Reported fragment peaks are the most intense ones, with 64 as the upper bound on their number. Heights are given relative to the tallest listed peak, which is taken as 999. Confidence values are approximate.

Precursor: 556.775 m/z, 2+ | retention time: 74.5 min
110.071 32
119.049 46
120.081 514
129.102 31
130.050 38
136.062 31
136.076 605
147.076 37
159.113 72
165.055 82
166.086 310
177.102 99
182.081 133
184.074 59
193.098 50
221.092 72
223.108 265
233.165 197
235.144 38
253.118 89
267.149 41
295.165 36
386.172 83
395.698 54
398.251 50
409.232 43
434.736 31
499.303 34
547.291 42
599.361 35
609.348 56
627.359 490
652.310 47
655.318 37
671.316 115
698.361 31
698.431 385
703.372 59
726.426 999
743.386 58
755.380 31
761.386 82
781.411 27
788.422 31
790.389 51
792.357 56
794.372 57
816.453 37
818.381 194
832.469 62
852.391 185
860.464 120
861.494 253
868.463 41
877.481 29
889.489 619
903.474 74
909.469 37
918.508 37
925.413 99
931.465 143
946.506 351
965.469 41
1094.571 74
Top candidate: FIAEHGYLY, confident, 99%
Calculated mass: 1111.5338 Da | Matched intensity: 28% | Bonds covered: 6 of 8 | Protein match: GPI alpha-1,6-mannosyltransferase 2 (PIGV, Q9NUD9) | Observed mass: 1111.535 Da
Ions assigned:
110.071 32 "Imm-H"
119.049 46 "?"
120.081 514 "Imm-F"
129.102 31 "?"
130.050 38 "?"
136.062 31 "?"
136.076 605 "Imm-Y"
147.076 37 "?"
159.113 72 "?"
165.055 82 "?"
166.086 310 "?"
177.102 99 "?"
182.081 133 "y1"
184.074 59 "?"
193.098 50 "?"
221.092 72 "?"
223.108 265 "?"
233.165 197 "a2"
235.144 38 "?"
253.118 89 "?"
267.149 41 "?"
295.165 36 "y2"
386.172 83 "?"
395.698 54 "?"
398.251 50 "?"
409.232 43 "?"
434.736 31 "?"
499.303 34 "?"
547.291 42 "?"
599.361 35 "?"
609.348 56 "?"
627.359 490 "?"
652.310 47 "y5"
655.318 37 "b6"
671.316 115 "?"
698.361 31 "?"
698.431 385 "?"
703.372 59 "?"
726.426 999 "?"
743.386 58 "?"
755.380 31 "?"
761.386 82 "?"
781.411 27 "?"
788.422 31 "?"
790.389 51 "a7"
792.357 56 "?"
794.372 57 "?"
816.453 37 "?"
818.381 194 "b7"
832.469 62 "?"
852.391 185 "y7"
860.464 120 "?"
861.494 253 "?"
868.463 41 "?"
877.481 29 "?"
889.489 619 "?"
903.474 74 "a8"
909.469 37 "?"
918.508 37 "?"
925.413 99 "?"
931.465 143 "b8"
946.506 351 "?"
965.469 41 "y8"
1094.571 74 "?"
Apparently also in the isolation window: RQITQVYGF (2+), giving y1 166.086, y2 223.108, y3 386.172, b3 398.251, b5 627.359, b6 726.426, b7 889.489, b8 946.506

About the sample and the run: The sample comes from Homo sapiens. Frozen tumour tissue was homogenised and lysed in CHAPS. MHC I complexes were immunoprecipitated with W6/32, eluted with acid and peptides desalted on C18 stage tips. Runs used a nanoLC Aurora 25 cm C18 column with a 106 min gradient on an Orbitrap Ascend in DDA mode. Recorded for this sample: material: primary tumor tissue (colon); clinical group: gastrointestinal stromal tumor; extract: HLA class I peptides (W6/32 immunoprecipitation). Undigested sample; no protease applied. For these measurements the instrument was Orbitrap Ascend.